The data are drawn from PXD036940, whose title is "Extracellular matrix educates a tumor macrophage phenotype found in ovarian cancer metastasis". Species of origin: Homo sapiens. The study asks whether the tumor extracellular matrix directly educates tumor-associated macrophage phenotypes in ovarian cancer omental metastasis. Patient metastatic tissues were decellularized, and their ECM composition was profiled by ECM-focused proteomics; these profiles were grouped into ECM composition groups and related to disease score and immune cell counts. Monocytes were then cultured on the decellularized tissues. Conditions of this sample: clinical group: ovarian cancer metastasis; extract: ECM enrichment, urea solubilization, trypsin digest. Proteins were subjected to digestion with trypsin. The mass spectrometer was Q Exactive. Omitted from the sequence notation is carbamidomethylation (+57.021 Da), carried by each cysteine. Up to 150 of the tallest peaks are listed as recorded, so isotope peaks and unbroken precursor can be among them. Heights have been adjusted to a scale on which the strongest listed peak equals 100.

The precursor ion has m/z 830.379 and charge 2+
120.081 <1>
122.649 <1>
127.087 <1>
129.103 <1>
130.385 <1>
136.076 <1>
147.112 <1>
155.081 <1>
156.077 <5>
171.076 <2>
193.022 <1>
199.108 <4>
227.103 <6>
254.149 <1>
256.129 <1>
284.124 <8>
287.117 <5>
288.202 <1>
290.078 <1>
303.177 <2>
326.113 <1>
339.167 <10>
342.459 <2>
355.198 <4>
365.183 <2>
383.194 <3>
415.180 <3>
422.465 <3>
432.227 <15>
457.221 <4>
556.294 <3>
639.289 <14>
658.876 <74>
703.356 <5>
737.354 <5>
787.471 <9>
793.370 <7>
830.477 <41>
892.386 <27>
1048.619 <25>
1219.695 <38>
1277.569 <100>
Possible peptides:
1) VGPEPTTDCFVAVMH 99%
PTMs: only the fixed ones
Cleavages seen: 7 of 14
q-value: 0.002
From protein: EH domain-containing protein 2 (EHD2, Q9NZN4)
Protein positions: 88-102
Neutral mass: 1658.743 Da
Residues the ladder does not order: V1-P3, P5-C9, A12-V13
Fragment matches:
1277.569	y(11)+
639.289	y(11)++
284.124	int(GPE)
703.356	y(6)+
287.117	y(2)+
156.077	y(1)+
355.198	a(4)+
457.221	y(4)+
415.180	int(PTTD)
556.294	y(5)+
383.194	b(4)+
365.183	b(4)-H2O+
254.149	b(3)+
120.081	Imm-F
129.103	a(2)+